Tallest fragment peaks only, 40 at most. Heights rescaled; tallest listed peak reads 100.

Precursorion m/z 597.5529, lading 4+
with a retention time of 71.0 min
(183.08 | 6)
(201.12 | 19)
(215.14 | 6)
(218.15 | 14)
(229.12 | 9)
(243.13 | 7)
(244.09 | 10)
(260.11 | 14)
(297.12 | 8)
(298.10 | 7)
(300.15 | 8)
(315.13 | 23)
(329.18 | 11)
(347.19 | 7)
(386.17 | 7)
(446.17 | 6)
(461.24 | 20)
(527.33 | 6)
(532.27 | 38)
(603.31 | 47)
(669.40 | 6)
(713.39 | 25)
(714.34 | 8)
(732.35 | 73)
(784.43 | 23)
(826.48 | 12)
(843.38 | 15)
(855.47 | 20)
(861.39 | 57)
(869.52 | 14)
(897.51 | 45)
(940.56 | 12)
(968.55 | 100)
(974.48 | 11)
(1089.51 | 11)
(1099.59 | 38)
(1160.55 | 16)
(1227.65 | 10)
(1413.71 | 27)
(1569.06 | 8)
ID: RKLEADLAAMQADLEEAANEAK
Match confidence: secure, 99%
Chemical formula: C99H167N29O37S
Theoretical neutral mass: 2386.1798 Da
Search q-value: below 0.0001
Order not fixed by the main ion series: R1-E4, A5-D6, A21-K22
Fragment assignments: 201.12 = y2-NH3, 215.14 = LE-CO internal, 218.15 = y2, 229.12 = DL internal, 243.13 = LE internal, 244.09 = NE internal, 260.11 = MQ internal, 300.15 = ADL internal, 315.13 = QAD internal, 329.18 = y3-H2O, 347.19 = y3, 386.17 = EAAN internal, 446.17 = MQAD internal, 461.24 = y4, 527.33 = b4, 532.27 = y5, 603.31 = y6, 713.39 = b6, 714.34 = y7-H2O, 732.35 = y7, 826.48 = b7, 843.38 = y8-H2O, 861.39 = y8, 869.52 = a8, 897.51 = b8, 940.56 = a9, 968.55 = b9, 974.48 = y9, 1089.51 = y10, 1099.59 = b10, 1227.65 = b11, 1413.71 = b13

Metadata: Biological source: Schistosoma mansoni. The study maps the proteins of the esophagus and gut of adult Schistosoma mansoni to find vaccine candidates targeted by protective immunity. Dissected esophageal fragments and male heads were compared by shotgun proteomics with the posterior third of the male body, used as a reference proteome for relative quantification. Recorded for this sample: material: esophageal fragment; time: adult, 45 days after mouse infection. The proteins underwent trypsin digestion.